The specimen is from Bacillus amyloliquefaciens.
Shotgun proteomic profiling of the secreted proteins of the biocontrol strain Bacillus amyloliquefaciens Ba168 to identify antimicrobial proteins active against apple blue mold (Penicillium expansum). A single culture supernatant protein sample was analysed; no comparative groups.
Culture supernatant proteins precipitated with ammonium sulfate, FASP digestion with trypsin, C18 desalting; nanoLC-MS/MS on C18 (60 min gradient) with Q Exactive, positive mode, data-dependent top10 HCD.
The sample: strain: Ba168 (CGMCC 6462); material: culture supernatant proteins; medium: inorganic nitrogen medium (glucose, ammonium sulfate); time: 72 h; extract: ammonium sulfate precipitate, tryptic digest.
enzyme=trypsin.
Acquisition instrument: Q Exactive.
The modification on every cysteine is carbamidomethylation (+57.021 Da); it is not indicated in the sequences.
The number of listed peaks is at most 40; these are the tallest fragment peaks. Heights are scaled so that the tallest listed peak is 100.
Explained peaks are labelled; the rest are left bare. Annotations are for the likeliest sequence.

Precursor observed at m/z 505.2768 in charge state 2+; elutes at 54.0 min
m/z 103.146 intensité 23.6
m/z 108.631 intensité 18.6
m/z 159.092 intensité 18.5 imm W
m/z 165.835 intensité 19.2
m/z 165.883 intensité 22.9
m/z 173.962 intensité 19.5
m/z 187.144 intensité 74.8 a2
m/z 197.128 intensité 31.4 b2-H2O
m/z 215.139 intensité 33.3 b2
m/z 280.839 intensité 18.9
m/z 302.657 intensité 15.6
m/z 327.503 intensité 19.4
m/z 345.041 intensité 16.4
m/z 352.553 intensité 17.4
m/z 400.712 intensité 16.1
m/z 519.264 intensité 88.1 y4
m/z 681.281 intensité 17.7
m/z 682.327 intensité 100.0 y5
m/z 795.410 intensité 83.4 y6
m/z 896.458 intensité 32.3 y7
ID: LTLYGWTR
Match confidence: secure, 99%
PTMs: none; Calculated monoisotopic mass: 1008.5393 Da; Error: -0.2 ppm; Intensity explained: 67%; Observed mass: 1008.539 Da; Order not shown by the fragments: G5-R8